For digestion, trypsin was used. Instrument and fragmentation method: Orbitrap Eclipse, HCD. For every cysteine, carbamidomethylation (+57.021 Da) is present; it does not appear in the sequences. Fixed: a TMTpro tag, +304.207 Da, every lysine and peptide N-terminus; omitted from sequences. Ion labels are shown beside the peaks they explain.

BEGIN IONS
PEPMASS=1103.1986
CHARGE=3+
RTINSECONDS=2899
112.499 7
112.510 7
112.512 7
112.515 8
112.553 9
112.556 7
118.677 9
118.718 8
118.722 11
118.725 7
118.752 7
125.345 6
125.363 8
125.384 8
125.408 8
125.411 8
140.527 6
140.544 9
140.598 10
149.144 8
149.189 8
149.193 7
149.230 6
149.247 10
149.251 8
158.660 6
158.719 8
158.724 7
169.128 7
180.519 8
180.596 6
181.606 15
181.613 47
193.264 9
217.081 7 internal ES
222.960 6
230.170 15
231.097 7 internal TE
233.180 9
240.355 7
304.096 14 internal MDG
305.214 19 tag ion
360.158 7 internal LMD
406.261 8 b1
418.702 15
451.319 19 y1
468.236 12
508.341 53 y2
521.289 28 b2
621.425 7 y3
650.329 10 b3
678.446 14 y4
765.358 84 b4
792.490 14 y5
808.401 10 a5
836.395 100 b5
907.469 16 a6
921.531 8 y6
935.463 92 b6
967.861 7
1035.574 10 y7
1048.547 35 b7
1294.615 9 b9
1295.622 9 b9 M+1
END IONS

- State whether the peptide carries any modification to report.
  No, there is none to report.

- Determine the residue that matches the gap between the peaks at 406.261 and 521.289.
  The peaks are 115.028 apart, matching aspartate (D) with residue mass 115.027.

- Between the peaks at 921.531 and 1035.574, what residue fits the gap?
  Delta = 114.043; match: asparagine (N) (residue mass 114.043).

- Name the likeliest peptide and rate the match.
  TDEDAVLMDGMTESDTASVNENGLGK
Posterior probability: 99%
Alternatives: none

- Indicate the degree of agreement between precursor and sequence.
  The error is +0.3 ppm relative to the theoretical m/z of 1103.1982.